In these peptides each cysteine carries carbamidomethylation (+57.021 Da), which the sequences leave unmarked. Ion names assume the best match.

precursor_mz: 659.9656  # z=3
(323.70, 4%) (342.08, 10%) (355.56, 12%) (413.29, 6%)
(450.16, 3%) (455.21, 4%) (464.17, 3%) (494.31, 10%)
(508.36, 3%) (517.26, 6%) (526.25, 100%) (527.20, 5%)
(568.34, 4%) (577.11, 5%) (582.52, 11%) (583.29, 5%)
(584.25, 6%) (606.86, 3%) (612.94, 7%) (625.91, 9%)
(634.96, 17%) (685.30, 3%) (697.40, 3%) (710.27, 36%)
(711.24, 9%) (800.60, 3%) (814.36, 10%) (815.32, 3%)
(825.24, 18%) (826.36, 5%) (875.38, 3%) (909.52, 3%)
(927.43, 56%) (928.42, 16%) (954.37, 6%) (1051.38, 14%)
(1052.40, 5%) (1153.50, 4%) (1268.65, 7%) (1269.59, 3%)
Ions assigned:
710.27,y6
355.56,y6++
825.24,y7
413.29,y7++
954.37,y8
1051.38,y9
582.52,y10++
455.21,b5
584.25,b6
685.30,b7
814.36,b8
927.43,b9
464.17,b9++
1153.50,b11
1268.65,b12
634.96,b12++
800.60,b15++
517.26,y9-H2O++
909.52,b9-H2O
568.34,b11-H2O++
625.91,b12-H2O++
526.25,y4 or y9++
711.24,y6 iso1
815.32,b8 iso1
826.36,y7 iso1
928.42,b9 iso1
1052.40,y9 iso1
1269.59,b12 iso1
Best hit: TKGPAETELPEDPSM[+15.9949]M[+15.9949]GR (confidence 0.98)
PTMs: oxidation on M15 and oxidation on M16
Backbone bonds with an ion: 9 of 17
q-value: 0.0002
Neutral mass: 1976.875 Da
Order taken from the database: T1-A5, P13-M15, M16-R18

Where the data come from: The study covers Mus musculus and Rattus norvegicus. Proteins were proteolysed with trypsin. Fragmented by CID. Fragment m/z values are accurate only to about 0.5.